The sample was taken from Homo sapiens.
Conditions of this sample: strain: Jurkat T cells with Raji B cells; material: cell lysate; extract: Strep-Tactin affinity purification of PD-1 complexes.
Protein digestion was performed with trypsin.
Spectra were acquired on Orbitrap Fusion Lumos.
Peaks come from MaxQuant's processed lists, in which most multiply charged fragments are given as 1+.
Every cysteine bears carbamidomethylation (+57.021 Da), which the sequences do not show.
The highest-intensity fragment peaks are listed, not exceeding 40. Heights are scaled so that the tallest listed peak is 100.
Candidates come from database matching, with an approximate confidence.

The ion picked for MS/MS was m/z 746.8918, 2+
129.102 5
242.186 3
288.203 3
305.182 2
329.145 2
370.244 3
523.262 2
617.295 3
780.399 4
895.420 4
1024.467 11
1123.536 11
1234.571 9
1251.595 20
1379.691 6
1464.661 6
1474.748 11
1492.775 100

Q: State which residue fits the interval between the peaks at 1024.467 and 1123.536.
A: Peak-to-peak difference 99.069; matches valine (V), residue mass 99.068.

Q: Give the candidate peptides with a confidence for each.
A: LKQVEDEKNSFR [secure]

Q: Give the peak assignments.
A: b2 at 242.186, b3 at 370.244, y4 at 523.262, y10-18^2 at 617.295, y6 at 780.399, y7 at 895.420, y8 at 1024.467, y9 at 1123.536, y10-17 at 1234.571, y10 at 1251.595, y11 at 1379.691, p at 1492.775

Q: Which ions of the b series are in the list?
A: b2 and b3.